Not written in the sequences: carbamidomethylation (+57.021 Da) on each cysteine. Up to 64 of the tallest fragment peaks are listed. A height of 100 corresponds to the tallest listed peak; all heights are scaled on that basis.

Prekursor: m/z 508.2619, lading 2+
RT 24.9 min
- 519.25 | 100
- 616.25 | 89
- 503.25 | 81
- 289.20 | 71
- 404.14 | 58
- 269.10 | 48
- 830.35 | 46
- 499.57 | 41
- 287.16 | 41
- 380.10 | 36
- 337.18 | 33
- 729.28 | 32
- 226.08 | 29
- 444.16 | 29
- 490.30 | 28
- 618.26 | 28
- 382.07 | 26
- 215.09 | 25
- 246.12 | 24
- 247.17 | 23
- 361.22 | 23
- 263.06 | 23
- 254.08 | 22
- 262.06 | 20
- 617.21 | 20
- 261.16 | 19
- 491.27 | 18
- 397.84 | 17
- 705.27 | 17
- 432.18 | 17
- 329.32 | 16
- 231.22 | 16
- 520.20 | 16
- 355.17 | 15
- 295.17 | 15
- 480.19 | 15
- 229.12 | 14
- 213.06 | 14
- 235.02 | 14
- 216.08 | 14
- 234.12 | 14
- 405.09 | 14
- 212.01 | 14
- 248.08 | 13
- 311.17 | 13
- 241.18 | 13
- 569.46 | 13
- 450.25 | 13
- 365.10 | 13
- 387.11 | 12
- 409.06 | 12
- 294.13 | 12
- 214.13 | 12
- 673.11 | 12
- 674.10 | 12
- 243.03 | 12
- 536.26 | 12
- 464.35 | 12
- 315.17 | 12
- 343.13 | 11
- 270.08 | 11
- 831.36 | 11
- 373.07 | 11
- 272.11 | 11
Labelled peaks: 519.25 -> y5, 499.57 -> precursor-H2O^2, 380.10 -> b5-H2O, 226.08 -> a3, 618.26 -> y6, 361.22 -> y3, 254.08 -> b3, 705.27 -> y7, 432.18 -> y4, 520.20 -> y5 M+1, 480.19 -> b6-NH3, 311.17 -> b4, 294.13 -> b4-NH3
Assignment: [-17.0265]-QAAGSVSASVR
Confidence: 0.99
Other contenders: none found
Elemental formula: C41H70N14O16; Theoretical neutral mass: 1014.5094 Da; Precursor error: -0.2 ppm; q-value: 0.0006; Protein's organism: Bacillus subtilis; Measured neutral mass: 1014.509 Da; Stretches of unproven order: Q1-A3, S9-R11

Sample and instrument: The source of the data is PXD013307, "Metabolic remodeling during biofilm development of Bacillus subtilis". The sample was obtained from Bacillus subtilis subsp. subtilis NCIB 3610 = ATCC 6051 = DSM 10. Experimental condition: strain: NCIB 3610; material: pellicle biofilm cells; time: 32 h. Protease used: trypsin. MS/MS fragmentation: HCD. The fragment scans are low resolution (about ±0.5 m/z).